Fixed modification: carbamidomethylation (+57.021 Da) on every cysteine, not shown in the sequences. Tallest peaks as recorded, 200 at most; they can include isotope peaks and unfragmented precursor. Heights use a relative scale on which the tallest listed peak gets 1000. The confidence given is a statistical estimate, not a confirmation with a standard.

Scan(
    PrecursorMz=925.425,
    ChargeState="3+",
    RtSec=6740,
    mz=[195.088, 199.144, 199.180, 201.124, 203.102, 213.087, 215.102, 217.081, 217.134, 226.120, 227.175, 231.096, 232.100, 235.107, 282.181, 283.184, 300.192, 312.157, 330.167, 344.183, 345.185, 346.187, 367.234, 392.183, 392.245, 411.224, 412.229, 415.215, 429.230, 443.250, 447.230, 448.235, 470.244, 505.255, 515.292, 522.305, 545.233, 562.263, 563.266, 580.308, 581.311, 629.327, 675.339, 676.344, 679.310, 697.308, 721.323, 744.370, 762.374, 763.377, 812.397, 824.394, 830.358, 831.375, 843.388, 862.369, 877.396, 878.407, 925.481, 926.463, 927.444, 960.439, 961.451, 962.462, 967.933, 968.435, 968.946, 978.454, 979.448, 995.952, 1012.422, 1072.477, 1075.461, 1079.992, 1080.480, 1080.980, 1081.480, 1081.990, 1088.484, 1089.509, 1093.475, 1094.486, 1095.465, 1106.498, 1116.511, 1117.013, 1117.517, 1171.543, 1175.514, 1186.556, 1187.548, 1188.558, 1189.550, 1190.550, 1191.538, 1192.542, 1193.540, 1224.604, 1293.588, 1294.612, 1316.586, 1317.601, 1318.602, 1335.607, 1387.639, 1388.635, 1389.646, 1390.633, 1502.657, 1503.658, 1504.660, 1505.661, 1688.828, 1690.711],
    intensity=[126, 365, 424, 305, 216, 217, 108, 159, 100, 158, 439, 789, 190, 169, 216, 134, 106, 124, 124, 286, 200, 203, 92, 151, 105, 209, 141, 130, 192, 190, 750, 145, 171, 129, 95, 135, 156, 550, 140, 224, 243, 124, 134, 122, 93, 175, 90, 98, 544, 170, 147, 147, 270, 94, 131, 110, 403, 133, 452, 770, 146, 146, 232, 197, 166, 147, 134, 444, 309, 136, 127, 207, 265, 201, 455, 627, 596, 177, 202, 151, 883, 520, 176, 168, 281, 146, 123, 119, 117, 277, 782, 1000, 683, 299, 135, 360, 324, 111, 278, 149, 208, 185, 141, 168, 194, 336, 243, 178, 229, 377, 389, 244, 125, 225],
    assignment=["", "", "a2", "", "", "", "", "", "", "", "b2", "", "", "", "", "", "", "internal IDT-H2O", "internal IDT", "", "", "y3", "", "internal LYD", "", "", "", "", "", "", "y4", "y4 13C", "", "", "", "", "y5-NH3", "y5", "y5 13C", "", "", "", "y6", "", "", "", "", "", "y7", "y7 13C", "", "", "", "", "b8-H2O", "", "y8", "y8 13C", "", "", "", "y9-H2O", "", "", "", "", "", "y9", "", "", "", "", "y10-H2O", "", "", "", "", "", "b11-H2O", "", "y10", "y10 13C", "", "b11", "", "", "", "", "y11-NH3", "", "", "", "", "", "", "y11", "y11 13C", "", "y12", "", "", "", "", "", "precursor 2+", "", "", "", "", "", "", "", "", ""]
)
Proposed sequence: ILYDPDSGTGSIDFTVDTDSIDTGNR
Est. probability: 90%
Modified residues: none; Formula: C117H180N30O48; Matched intensity: 30%; Backbone bonds with an ion: 12 of 25; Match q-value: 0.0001; Source protein: YceI-like periplasmic protein (Rmet_0815, Q1LQ75); Taxon: Cupriavidus metallidurans

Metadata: The sample comes from Cupriavidus metallidurans CH34. Sample details: medium: Tris-buffered mineral salt medium with sodium gluconate. Enzymatic digestion was performed using trypsin. Measured on Orbitrap Exploris 480 (HCD).